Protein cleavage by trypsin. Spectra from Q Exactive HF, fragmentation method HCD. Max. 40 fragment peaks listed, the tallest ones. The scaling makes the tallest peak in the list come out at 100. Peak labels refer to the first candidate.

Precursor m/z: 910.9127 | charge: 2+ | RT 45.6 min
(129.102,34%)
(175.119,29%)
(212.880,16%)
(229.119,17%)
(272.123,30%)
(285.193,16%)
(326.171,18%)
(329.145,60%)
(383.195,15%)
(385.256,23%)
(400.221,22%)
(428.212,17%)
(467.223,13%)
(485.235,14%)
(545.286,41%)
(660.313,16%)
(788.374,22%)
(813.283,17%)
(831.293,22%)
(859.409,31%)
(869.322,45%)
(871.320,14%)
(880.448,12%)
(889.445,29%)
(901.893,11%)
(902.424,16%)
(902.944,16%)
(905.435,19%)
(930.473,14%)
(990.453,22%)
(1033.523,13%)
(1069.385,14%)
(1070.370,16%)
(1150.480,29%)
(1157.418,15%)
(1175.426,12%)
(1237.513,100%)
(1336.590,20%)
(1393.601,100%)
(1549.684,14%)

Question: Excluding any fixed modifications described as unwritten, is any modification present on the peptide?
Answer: Yes, it has carbamidomethylation on C9 and carbamidomethylation on C14.

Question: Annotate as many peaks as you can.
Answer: 175.119 is y1 +R | 385.256 is y3 +PL | 545.286 is y4 +C[+57.0215] | 660.313 is y5 +D | 788.374 is y6 +Q | 859.409 is y7 +A | 990.453 is y8 +M | 1150.480 is y9 +C[+57.0215] | 1237.513 is y10 +S | 1336.590 is y11 +V | 1393.601 is y12 +G | 1549.684 is y14 +GV | 272.123 is b3 +DGV | 329.145 is b4 +G | 428.212 is b5 +V | 485.235 is b6 +G | 467.223 is b6-H2O | 400.221 is a5

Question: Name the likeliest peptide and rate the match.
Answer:
1. DGVGVGVSC[+57.0215]MAQDC[+57.0215]PLR - 99%

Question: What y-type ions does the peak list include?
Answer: y1, y3, y4, y5, y6, y7, y8, y9, y10, y11, y12 and y14.

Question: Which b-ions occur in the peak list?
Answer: b3, b4, b5 and b6.

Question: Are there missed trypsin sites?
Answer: No missed cleavages.

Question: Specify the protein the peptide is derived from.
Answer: E3 ubiquitin-protein ligase ARIH2 (ARIH2, O95376), residues 175 to 191.